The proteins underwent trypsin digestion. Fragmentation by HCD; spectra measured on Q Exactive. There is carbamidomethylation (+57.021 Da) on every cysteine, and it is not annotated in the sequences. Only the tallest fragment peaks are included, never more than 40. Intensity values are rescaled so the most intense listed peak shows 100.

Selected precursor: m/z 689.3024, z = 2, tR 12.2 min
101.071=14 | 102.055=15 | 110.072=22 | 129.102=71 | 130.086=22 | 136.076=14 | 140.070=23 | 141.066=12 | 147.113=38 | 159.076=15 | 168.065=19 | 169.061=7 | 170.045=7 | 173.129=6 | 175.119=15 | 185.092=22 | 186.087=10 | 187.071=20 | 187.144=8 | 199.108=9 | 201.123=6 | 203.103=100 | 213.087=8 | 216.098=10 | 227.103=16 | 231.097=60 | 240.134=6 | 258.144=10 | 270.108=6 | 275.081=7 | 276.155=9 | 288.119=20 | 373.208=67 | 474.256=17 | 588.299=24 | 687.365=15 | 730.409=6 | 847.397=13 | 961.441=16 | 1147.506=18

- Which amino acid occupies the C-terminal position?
  Lysine, symbol K.

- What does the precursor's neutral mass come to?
  1376.590 Da, found by subtracting 1.00728 from the m/z and multiplying the difference by 2.

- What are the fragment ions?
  {"147.113": "y1", "276.155": "y2", "373.208": "y3", "474.256": "y4", "588.299": "y5", "687.365": "y6", "847.397": "y7", "961.441": "y8", "1147.506": "y10", "231.097": "b2", "288.119": "b3", "129.102": "y1-H2O", "130.086": "y1-NH3", "258.144": "y2-H2O", "213.087": "b2-H2O", "270.108": "b3-H2O", "203.103": "a2", "159.076": "internal-EG-CO", "169.061": "internal-EG-H2O", "187.071": "internal-EG", "199.108": "internal-TP", "216.098": "internal-NT", "227.103": "internal-PE", "275.081": "internal-NC", "102.055": "imm E"}

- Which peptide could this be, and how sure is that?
  TEGENCVNTPEK (high)